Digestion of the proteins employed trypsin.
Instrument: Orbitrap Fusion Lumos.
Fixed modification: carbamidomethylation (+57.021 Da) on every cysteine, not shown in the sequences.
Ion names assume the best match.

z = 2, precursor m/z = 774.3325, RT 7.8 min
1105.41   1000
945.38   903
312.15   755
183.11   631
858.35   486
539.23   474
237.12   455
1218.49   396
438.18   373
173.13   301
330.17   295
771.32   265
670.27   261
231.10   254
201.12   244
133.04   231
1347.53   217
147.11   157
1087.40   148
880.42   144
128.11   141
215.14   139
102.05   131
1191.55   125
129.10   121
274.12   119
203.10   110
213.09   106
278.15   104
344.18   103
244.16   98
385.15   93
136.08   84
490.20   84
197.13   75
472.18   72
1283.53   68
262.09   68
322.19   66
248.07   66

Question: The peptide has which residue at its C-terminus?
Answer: Lysine, i.e. K.

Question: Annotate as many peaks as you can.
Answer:
- imm. E, 102.05
- y1-H2O, 129.10
- imm. C(cam), 133.04
- y1, 147.11
- a2, 173.13
- b2-H2O, 183.11
- b2, 201.12
- internal TE-CO, 203.10
- internal TE-H2O, 213.09
- internal TE, 231.10
- internal CS, 248.07
- internal TC, 262.09
- internal LC, 274.12
- y2, 278.15
- b3-H2O, 312.15
- b3, 330.17
- internal TEL, 344.18
- y3, 438.18
- internal ELCS, 490.20
- y4, 539.23
- y5, 670.27
- y6, 771.32
- y7, 858.35
- y8, 945.38
- y9-H2O, 1087.40
- y9, 1105.41
- y10, 1218.49
- y11, 1347.53

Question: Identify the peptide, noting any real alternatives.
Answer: VTELCSSTMTCMK [confident]